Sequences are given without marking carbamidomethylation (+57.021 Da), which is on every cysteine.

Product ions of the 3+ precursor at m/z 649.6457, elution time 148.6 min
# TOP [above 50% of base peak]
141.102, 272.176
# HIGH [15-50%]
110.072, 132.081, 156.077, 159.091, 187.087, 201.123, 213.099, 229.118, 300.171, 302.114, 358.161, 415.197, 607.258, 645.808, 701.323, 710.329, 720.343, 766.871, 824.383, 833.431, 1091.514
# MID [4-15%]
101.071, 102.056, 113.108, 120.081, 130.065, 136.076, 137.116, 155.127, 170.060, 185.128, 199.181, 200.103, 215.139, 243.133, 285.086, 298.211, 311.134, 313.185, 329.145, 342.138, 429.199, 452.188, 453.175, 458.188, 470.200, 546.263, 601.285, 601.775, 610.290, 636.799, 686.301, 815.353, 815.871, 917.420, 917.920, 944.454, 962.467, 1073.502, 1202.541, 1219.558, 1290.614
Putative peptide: LWDLEAQEEILHQEGH
Confidence: 99%
Modified residues: none | Chemical formula: C86H127N23O29 | Calculated mass: 1945.9170 Da | Mass error: -0.9 ppm | Organism: Homo sapiens | Measured neutral mass: 1945.915 Da
Annotated peaks: imm(Q) at 101.071, imm(E) at 102.056, imm(H) at 110.072, y(1) at 156.077, imm(W) at 159.091, AQ internal at 200.103, DL-CO internal at 201.123, y(2) at 213.099, LE-CO internal at 215.139, DL internal at 229.118, LE internal at 243.133, a(2) at 272.176, b(2) at 300.171, WD internal at 302.114, EAQ-H2O internal at 311.134, EAQ internal at 329.145, y(3) at 342.138, DLE internal at 358.161, b(3) at 415.197, DLEA internal at 429.199, y(4)-H2O at 452.188, y(4)-NH3 at 453.175, EAQE internal at 458.188, y(4) at 470.200, y(9)++ at 546.263, y(10)-H2O++ at 601.285, y(10)-NH3++ at 601.775, y(5) at 607.258, y(10)++ at 610.290, y(11)-H2O++ at 636.799, y(11)++ at 645.808, y(12)-H2O++ at 701.323, y(12)++ at 710.329, y(6) at 720.343, y(13)++ at 766.871, y(14)-NH3++ at 815.871, y(14)++ at 824.383, y(7) at 833.431, y(15)++ at 917.420, y(15)++ M+1 at 917.920, y(8)-H2O at 944.454, y(8) at 962.467, y(9)-H2O at 1073.502, y(9) at 1091.514, y(10)-NH3 at 1202.541, y(10) at 1219.558, y(11) at 1290.614

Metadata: The specimen is from Homo sapiens. Ions fragmented via HCD.